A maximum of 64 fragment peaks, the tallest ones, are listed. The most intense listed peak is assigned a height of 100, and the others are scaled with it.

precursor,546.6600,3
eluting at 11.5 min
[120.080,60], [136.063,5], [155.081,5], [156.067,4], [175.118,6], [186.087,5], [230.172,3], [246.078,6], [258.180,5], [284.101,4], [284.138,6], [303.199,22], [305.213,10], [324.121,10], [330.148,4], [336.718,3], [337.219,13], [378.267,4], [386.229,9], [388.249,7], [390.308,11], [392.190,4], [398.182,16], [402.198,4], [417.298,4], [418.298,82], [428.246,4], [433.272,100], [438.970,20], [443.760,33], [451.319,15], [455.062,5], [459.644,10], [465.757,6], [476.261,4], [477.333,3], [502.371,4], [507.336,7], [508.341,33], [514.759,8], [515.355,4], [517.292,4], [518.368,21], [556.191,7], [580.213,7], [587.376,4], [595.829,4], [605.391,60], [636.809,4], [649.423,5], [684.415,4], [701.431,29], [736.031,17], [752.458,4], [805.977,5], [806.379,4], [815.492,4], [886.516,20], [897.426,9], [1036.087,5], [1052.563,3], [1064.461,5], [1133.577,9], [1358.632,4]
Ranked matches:
  (tmtpro)-LPWNAFPGK(tmtpro) (favoured, 80%)
  (tmtpro)-IPWNAFPGK(tmtpro) (outside chance, 15%)
Mass alone cannot separate the I and L versions.
Neutral mass: 1636.958 Da
Assigned peaks, taking the likeliest candidate: F immonium = 120.08; internal PG = 155.08; internal NA = 186.09; internal PW = 284.14; y3(2+) = 303.20; cleaved tag = 305.21; a1 = 390.31; internal PWN = 398.18; b1 = 418.30; y1 = 451.32; y2 = 508.34; b2 = 515.36; y3 = 605.39; b3 = 701.43; y4 = 752.46; b5 = 886.52

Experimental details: The sample originates from Homo sapiens. Sample details: run type: fraction series; material: spinal cord tissue; extract: high-pH reversed-phase peptide fraction; fraction: 62. Proteolytic enzyme: trypsin. Acquisition details: instrument Orbitrap Astral, fragmentation HCD.